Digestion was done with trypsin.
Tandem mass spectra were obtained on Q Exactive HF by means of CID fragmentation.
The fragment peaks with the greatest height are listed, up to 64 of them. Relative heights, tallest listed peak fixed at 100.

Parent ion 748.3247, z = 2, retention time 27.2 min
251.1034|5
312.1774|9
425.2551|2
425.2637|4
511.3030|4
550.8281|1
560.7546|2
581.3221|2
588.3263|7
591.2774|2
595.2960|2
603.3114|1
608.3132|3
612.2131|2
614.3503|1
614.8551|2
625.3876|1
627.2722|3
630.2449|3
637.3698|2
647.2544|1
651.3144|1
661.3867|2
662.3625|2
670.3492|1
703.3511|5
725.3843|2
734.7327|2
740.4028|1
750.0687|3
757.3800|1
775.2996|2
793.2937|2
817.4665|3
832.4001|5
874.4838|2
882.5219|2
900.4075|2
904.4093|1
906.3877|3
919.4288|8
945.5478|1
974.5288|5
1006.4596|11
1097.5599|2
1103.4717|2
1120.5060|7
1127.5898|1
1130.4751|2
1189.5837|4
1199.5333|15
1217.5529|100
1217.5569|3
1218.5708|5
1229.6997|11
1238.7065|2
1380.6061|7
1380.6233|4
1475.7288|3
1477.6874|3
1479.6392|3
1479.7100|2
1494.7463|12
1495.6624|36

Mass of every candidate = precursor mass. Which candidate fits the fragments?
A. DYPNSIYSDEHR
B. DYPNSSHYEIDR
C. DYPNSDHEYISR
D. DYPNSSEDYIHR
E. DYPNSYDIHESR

Answer: D
The number of matched b and y ions is 7 for A, 7 for B, 6 for C, 12 for D and 6 for E.

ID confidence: 0.99
Fragment ions: 251.1034 = a2, 312.1774 = y2, 425.2637 = y3, 560.7546 = y9 2+, 588.3263 = y4, 703.3511 = y5, 775.2996 = b7-H2O, 793.2937 = b7, 832.4001 = y6, 919.4288 = y7, 1006.4596 = y8, 1103.4717 = y9-NH3, 1120.5060 = y9, 1199.5333 = y10-H2O, 1217.5529 = y10, 1380.6233 = y11